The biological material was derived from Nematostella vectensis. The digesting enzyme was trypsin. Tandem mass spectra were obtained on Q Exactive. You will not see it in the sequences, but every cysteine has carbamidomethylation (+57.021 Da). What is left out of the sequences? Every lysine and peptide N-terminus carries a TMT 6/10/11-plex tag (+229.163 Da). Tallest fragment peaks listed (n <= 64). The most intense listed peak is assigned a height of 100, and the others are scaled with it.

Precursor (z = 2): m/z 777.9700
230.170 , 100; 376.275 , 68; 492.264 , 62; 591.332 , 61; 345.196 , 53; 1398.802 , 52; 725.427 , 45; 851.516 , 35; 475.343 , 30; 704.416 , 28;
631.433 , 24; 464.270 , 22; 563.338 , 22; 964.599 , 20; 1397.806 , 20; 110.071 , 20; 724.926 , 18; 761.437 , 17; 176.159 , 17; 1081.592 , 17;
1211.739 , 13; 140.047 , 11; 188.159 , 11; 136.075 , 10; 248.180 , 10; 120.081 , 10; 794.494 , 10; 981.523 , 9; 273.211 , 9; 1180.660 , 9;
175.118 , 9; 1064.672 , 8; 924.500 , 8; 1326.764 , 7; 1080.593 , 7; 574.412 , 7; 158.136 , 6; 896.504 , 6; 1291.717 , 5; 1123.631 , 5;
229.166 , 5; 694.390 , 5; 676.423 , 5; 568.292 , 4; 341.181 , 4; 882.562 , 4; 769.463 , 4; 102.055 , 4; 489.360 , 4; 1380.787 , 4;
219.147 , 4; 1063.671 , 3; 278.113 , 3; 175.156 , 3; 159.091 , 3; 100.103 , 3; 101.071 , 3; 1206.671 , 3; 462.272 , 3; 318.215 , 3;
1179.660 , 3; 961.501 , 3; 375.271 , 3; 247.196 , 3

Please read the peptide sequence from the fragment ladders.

Taking the precursor at m/z 777.9700 with its charge of 2+, we get a neutral mass of 1553.925 Da.

y series, C-terminal residue first, counted from water plus a proton (19.018):
y1 376.275: +357.257 = K(+229.16)
y2 475.343: +99.068 = V
y3 574.412: +99.069 = V
y4 631.433: +57.021 = G
y5 794.494: +163.061 = Y
y6 851.516: +57.022 = G
y7 964.599: +113.083 = L/I
y8 1063.671: +99.072 = V
MH+ - last y ion: 491.26 = a mass that would fit D + F, or M + M, after taking off the terminal +229.16

b ladder, starting at 1.007 for a proton, read from the N-terminus:
b1 345.196: +344.189 = D with the terminal +229.16
b2 492.264: +147.068 = F
b3 591.332: +99.068 = V
b4 704.416: +113.084 = L/I
b5 761.437: +57.021 = G
b6 924.500: +163.063 = Y
b7 981.523: +57.023 = G
b8 1080.593: +99.070 = V
b9 1179.660: +99.067 = V
Between the last b ion and the whole peptide (MH+ - H2O): 357.26 = K(+229.16)

Match = DFVIGYGVVK, mass (calc.) = 1553.922 Da. The masses do not tell L from I, so that choice is not read from the ladders.

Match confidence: 0.99
Ions assigned: 120.081 immonium F | 136.075 immonium Y | 230.170 cleaved tag | 278.113 int. GYG | 345.196 b1 | 376.275 y1 | 464.270 a2 | 475.343 y2 | 492.264 b2 | 563.338 a3 | 574.412 y3 | 591.332 b3 | 631.433 y4 | 676.423 a4 | 704.416 b4 | 761.437 b5 | 794.494 y5 | 851.516 y6 | 896.504 a6 | 924.500 b6 | 964.599 y7 | 981.523 b7 | 1063.671 y8 | 1080.593 b8 | 1179.660 b9